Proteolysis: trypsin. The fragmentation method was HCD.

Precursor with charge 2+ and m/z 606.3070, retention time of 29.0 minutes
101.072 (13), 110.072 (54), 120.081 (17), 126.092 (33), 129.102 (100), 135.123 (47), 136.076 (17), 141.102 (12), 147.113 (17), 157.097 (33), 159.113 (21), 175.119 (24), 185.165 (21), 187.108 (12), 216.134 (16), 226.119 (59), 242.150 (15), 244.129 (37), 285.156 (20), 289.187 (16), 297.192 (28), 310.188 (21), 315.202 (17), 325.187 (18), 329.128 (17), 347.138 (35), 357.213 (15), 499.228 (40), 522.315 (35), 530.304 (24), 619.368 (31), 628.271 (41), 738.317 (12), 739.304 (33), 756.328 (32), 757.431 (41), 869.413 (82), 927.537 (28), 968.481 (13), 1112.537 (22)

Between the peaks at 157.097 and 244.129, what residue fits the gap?
Between the peaks lies a gap of 87.032, matching serine (S), for which the residue mass is 87.032.

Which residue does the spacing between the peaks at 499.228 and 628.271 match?
Delta = 129.043; match: glutamate (E) (residue mass 129.043).

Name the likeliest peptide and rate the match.
1. VGSVLQEGC[Carbamidomethyl]EK[Label:13C(6)] - firm, 99%

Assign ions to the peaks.
m/z 101.07: immonium Q
m/z 129.10: a2
m/z 135.12: y1-H2O
m/z 157.10: b2
m/z 159.11: SV-CO internal
m/z 187.11: SV internal
m/z 216.13: a3
m/z 226.12: b3-H2O
m/z 242.15: LQ internal
m/z 244.13: b3
m/z 325.19: b4-H2O
m/z 357.21: GSVL internal
m/z 499.23: y4
m/z 628.27: y5
m/z 738.32: y6-H2O
m/z 739.30: y6-NH3
m/z 756.33: y6
m/z 869.41: y7
m/z 968.48: y8
m/z 1112.54: y10